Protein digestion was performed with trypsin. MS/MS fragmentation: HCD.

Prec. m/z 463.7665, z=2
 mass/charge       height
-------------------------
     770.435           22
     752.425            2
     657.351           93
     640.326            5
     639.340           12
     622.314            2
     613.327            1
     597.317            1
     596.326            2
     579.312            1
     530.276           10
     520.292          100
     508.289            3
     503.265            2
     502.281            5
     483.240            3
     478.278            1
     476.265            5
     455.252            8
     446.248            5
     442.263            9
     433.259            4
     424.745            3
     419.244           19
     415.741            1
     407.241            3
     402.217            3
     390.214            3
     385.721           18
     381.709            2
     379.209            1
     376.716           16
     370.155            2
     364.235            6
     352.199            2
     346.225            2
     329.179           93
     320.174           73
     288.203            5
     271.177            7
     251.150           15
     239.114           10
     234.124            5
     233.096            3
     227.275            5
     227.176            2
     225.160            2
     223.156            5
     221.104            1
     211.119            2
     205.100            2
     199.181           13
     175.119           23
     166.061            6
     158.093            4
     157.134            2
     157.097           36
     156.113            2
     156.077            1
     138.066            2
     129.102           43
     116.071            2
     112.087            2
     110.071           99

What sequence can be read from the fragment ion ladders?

The precursor appears at m/z 463.7665 with charge 2+; its neutral mass is 925.518 Da.

With water plus a proton (19.018) as the starting point, the y ladder from the C-terminus reads:
y1 175.119: +156.101 = R
y2 288.203: +113.084 = L/I
y3 419.244: +131.041 = M
y4 520.292: +101.048 = T
y5 657.351: +137.059 = H
y6 770.435: +113.084 = L/I
Difference between MH+ and the last y ion: 156.09 = a gap (could be R, or G + V, in either order)

b ladder, starting at 1.007 for a proton, read from the N-terminus:
b(n) 157.097: +156.090 = a gap (could be R, or G + V, in either order)
b(n) 407.241: +250.144 = a gap (could be H + L/I, in either order)
b(n) 508.289: +101.048 = T
Final b -> MH+ less water: 400.23 = unidentified residues

That gives <gap 156.090>LHTMLR; these steps do not settle the rest. L stands for leucine or isoleucine, which have the same mass.

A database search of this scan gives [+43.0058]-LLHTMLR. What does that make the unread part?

156.090: [+43.0058]-L, 156.090 by calculation
Total: 925.517 Da calculated, 925.518 Da from the precursor.

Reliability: probable, 90%
Fragment matches: 175.12 y1; 288.20 y2; 419.24 y3; 520.29 y4; 657.35 y5; 329.18 y5(2+); 770.44 y6; 385.72 y6(2+); 157.10 b1; 407.24 b3; 508.29 b4; 158.09 y1-NH3; 271.18 y2-NH3; 402.22 y3-NH3; 502.28 y4-H2O; 503.27 y4-NH3; 640.33 y5-NH3; 129.10 a1; 455.25 precursor-NH3(2+); 205.10 internal TM-CO; 211.12 internal HT-CO; 221.10 internal HT-H2O; 223.16 internal LH-CO; 233.10 internal TM; 239.11 internal HT; 251.15 internal LH; 352.20 internal LHT; 370.16 internal HTM; 483.24 internal LHTM; 110.07 H immonium; 112.09 R-NH3 immonium